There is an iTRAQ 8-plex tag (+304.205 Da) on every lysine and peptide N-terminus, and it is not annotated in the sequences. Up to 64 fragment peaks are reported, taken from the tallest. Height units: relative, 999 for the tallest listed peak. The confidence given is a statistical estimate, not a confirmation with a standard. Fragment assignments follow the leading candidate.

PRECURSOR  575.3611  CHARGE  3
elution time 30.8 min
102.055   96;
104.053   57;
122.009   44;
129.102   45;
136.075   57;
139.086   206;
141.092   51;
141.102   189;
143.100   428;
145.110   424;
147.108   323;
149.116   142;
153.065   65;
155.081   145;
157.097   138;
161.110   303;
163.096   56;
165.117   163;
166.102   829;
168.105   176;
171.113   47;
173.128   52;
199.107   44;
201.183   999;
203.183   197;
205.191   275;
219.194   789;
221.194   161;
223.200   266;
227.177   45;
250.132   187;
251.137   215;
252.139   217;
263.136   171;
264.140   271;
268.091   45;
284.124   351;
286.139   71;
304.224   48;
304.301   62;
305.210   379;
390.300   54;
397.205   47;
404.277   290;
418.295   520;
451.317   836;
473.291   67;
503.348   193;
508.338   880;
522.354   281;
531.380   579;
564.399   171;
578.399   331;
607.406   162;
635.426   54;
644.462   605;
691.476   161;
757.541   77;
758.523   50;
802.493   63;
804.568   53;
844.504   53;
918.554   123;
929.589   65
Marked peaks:
m/z 451.32: y1
m/z 508.34: y2
m/z 607.41: y3
m/z 418.30: b1
m/z 531.38: b2
m/z 644.46: b3
m/z 757.54: b4
m/z 929.59: b6
m/z 390.30: a1
m/z 286.14: internal LGD
m/z 305.21: intact tag
Candidate sequences:
1. IILLGDSTVGK (prob. 99%)
Modifications: only the fixed ones | Formula: C64[13C]14H138N18[15N]2O22 | Calculated monoisotopic mass: 1723.0705 Da | Precursor mass error: -5.2 ppm | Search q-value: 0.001

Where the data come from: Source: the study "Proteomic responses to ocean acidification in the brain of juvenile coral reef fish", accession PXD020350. The material is from Acanthochromis polyacanthus. Sample conditions: material: whole brain; time: juvenile, 5 weeks old; extract: protein, tryptic peptides, SCX fractionated; mixed channels: control and elevated CO2 (short-term, long-term, inter-generational) for sensitive and tolerant parental phenotypes. Digestion protease: trypsin. MS instrument: Q Exactive HF.